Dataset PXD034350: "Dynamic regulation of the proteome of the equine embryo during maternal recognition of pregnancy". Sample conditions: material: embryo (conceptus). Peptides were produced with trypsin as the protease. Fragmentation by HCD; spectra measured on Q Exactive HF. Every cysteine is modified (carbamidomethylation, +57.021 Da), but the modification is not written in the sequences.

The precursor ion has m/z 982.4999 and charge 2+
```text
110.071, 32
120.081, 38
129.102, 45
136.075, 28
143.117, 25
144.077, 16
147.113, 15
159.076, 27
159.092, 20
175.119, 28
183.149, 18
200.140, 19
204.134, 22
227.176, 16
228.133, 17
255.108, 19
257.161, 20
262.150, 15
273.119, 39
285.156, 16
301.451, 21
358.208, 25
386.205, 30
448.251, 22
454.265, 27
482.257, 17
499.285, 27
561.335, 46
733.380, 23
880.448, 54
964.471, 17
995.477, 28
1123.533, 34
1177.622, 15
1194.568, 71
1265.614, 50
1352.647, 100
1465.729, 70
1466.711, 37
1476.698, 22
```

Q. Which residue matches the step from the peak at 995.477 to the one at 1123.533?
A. The difference is 128.056, which corresponds to glutamine (Q), residue mass 128.059.

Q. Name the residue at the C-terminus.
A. Arginine, symbol R.

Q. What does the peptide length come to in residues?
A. 19 residues.

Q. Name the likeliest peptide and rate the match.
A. GTNLLLSAAQDFGDISVSR (prob. 0.90)

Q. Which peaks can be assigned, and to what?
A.
ion	m/z
imm(F)	120.081
b2	159.076
y1	175.119
NL-CO internal	200.140
LL internal	227.176
NL internal	228.133
b3-H2O	255.108
y2	262.150
b3	273.119
a4	358.208
b4	386.205
y4	448.251
b5-NH3	482.257
b5	499.285
y5	561.335
y7	733.380
y8	880.448
y9	995.477
y10	1123.533
y11	1194.568
y12	1265.614
y13	1352.647
y14	1465.729